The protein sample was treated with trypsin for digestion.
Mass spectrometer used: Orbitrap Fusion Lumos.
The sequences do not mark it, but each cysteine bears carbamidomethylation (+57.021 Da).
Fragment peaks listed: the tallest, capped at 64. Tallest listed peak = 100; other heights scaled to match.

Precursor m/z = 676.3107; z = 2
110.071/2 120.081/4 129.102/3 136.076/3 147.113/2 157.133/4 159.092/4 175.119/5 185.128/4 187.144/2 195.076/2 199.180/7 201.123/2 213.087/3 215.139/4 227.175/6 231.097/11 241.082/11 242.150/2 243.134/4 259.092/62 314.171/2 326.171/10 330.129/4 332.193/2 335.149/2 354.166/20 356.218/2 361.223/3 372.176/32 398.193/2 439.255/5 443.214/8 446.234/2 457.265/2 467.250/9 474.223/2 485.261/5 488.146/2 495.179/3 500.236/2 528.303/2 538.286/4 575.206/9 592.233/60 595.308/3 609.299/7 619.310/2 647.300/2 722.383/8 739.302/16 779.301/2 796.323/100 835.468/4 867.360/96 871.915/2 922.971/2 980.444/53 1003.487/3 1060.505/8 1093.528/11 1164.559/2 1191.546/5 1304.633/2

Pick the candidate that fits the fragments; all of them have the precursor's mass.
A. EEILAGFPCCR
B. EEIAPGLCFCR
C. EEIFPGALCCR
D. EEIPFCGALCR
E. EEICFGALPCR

A.

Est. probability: 0.99
Fragment matches: 796.32 [y6] | 867.36 [y7] | 259.09 [b2] | 592.23 [y4] | 980.44 [y8] | 372.18 [b3] | 354.17 [b3-18] | 739.30 [y5] | 231.10 [a2] | 241.08 [b2-18] | 1093.53 [y9] | 575.21 [y4-17] | 467.25 [b4-18] | 199.18 [internal IL-28] | 227.18 [internal IL] | 175.12 [y1] | 485.26 [b4] | 185.13 [internal LA] | 120.08 [immonium F] | 157.13 [internal LA-28] | 215.14 [internal EI-28] | 538.29 [b5-18] | 243.13 [internal EI] | 595.31 [b6-18] | 495.18 [y3] | 242.15 [internal LAG] | 356.22 [internal EIL] | 779.30 [y6-17] | 335.15 [y2] | 457.27 [a4]